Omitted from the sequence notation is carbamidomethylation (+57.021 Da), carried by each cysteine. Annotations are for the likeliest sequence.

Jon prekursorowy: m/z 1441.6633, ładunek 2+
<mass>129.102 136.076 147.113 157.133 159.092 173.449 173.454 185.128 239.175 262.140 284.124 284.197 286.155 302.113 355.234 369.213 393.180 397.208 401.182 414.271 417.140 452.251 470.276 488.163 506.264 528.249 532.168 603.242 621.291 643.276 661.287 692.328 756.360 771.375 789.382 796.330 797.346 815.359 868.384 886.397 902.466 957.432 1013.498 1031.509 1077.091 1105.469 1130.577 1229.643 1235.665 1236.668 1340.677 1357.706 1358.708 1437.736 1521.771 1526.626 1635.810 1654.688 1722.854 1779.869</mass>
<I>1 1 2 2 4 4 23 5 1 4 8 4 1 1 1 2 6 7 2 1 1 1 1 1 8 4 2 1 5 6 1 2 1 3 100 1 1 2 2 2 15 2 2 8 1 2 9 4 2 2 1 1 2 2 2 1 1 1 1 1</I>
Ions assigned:
  147.113 y1 +K
  262.140 y2 +D
  393.180 y3 +M
  506.264 y4 +L
  621.291 y5 +D
  692.328 y6 +A
  789.382 y7 +P
  902.466 y8 +I
  1031.509 y9 +E
  1130.577 y10 +V
  1229.643 y11 +V
  1357.706 y12 +Q
  185.128 b2 +AL
  284.197 b3 +V
  470.276 b4 +W
  815.359 b7 +DDD
  886.397 b8 +A
  957.432 b9 +A
  129.102 y1-H2O
  771.375 y7-H2O
  1013.498 y9-H2O
  1340.677 y12-NH3
  797.346 b7-H2O
  868.384 b8-H2O
  157.133 a2
  284.124 int. PAD
  286.155 int. VW
  302.113 int. WD
  397.208 int. IPAD
  401.182 int. VWD
  417.140 int. WDD
  528.249 int. PADLM
  532.168 int. WDDD
  643.276 int. PADLMD
  136.076 immonium Y
  159.092 immonium W
Top candidate: ALVWDDDAAM(+15.99)GSNYQVVEIPADLMDK (firm)
Calculated monoisotopic mass: 2881.3150 Da
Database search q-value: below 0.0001
Source protein: Elongation factor G (fusA, A0AA86AJA1)
Residues: 183-208
Organism: Sulfurospirillum multivorans
Measured neutral mass: 2881.312 Da

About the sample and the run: Species in the dataset: Sulfurospirillum multivorans and Sulfurospirillum cavolei NBRC 109482. Sample conditions: material: cells; extract: crude extract, short SDS gel cleanup. Digestion enzyme: trypsin. Instrument used: Orbitrap Fusion. Fragmentation used: HCD.